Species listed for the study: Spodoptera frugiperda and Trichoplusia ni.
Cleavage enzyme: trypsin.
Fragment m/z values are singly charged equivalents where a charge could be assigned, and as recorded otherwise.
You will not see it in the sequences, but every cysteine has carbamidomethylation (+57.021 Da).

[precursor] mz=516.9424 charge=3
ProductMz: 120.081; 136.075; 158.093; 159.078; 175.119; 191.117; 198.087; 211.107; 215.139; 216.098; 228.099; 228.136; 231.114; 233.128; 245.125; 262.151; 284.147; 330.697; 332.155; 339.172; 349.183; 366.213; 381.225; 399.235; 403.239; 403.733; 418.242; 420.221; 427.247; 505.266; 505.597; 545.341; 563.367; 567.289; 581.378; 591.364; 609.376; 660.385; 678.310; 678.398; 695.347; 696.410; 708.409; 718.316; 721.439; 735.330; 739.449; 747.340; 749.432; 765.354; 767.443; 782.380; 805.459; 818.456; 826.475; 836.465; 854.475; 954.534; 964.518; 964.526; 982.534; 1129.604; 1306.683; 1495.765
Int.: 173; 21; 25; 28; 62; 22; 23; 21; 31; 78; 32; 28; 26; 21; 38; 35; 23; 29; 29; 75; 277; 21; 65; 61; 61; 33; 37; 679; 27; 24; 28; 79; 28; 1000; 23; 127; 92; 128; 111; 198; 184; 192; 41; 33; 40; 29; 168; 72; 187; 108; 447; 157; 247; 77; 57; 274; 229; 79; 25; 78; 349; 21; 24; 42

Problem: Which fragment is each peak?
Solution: {"Imm-F": 120.081, "y1-NH3": 158.093, "SA internal": 159.078, "y1": 175.119, "b3-H2O++": 191.117, "SQ-H2O internal": 198.087, "a2": 215.139, "SQ internal": 216.098, "y2-NH3": 245.125, "y2": 262.151, "y5++": 284.147, "y3-NH3": 332.155, "y6-H2O++": 339.172, "y3": 349.183, "b3-H2O": 381.225, "b3": 399.235, "y4": 420.221, "y5": 567.289, "a5": 581.378, "b5-H2O": 591.364, "b5": 609.376, "b6-H2O": 678.398, "y6": 695.347, "b6": 696.410, "a7": 739.449, "b7-H2O": 749.432, "y7-NH3": 765.354, "b7": 767.443, "y7": 782.380, "a8": 826.475, "b8-H2O": 836.465, "b8": 854.475, "a9": 954.534, "b9-H2O": 964.518, "b9": 982.534, "b10": 1129.604, "y12": 1306.683}

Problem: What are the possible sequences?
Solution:
- ELRPLSASQFASSR	very strong

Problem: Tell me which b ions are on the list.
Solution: b3, b5, b6, b7, b8, b9 and b10.